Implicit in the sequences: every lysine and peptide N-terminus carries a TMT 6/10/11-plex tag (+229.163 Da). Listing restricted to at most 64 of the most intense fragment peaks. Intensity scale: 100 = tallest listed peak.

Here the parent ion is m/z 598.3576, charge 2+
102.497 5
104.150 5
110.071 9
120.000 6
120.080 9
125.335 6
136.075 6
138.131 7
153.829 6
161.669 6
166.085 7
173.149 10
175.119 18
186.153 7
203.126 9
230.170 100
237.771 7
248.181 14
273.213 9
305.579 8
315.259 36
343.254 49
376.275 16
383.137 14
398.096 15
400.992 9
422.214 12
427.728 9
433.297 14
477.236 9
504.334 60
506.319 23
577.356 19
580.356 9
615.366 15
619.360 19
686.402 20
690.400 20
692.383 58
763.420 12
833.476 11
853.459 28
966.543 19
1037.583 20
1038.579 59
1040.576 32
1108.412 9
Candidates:
  LYADAGK: almost certain, 99%
Mods: only the fixed ones
Elemental formula: C49[13C]8H92N10[15N]2O15
Calculated monoisotopic mass: 1194.7014 Da
Backbone bonds with an ion: 6 of 6
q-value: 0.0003
Labelled peaks:
102.497 5 ?
104.150 5 ?
110.071 9 ?
120.000 6 ?
120.080 9 ?
125.335 6 ?
136.075 6 immonium Y
138.131 7 ?
153.829 6 ?
161.669 6 ?
166.085 7 ?
173.149 10 ?
175.119 18 ?
186.153 7 ?
203.126 9 ?
230.170 100 whole tag
237.771 7 ?
248.181 14 ?
273.213 9 ?
305.579 8 ?
315.259 36 a1
343.254 49 b1
376.275 16 y1
383.137 14 ?
398.096 15 ?
400.992 9 ?
422.214 12 ?
427.728 9 ?
433.297 14 y2
477.236 9 ?
504.334 60 y3
506.319 23 b2
577.356 19 b3
580.356 9 ?
615.366 15 ?
619.360 19 y4
686.402 20 ?
690.400 20 y5
692.383 58 b4
763.420 12 b5
833.476 11 ?
853.459 28 y6
966.543 19 ?
1037.583 20 ?
1038.579 59 ?
1040.576 32 ?
1108.412 9 ?

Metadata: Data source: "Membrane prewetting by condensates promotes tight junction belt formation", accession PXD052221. The sample analysed here came from Canis lupus familiaris. Sample details: strain: MDCK-II. Cleavage enzyme: trypsin. What were the spectra measured on? Orbitrap Fusion Lumos.